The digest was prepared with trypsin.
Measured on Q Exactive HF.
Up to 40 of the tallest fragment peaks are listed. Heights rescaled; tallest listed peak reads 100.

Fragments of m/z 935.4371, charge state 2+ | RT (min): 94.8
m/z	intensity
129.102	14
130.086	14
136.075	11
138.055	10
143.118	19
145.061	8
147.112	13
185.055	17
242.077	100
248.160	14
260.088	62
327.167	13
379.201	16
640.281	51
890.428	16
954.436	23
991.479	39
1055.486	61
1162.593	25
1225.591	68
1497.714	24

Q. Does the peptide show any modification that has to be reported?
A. Yes. Modification(s): oxidation on M15.

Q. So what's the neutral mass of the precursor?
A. Computed: 1868.860 Da. Method: (m/z − 1.00728) × 2.

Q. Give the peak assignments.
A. 242.077 is b3-H2O; 1225.591 is y11; 260.088 is b3; 1055.486 is y9; 640.281 is y5; 1497.714 is y14; 954.436 is y8; 185.055 is b2-H2O; 379.201 is y3; 248.160 is y2; 129.102 is y1-H2O; 130.086 is y1-NH3; 147.112 is y1; 145.061 is internal SG

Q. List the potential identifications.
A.
* DSGIGSQGITNSINM[+15.9949]MTK | good, 90%
* DSGIGSQGITNSINMM[+15.9949]TK | speculative, 5%
The peaks do not settle the modification site.

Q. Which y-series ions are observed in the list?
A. y1, y2, y3, y5, y8, y9, y11 and y14.

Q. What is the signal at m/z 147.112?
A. Peak m/z 147.112 -> y1: the last residue (K), charge 1+.

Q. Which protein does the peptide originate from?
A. NADP-dependent glyceraldehyde-3-phosphate dehydrogenase (ALDH11A1, I1JGN1), residues 464 to 481 (not unique: other genes encoding it, 2).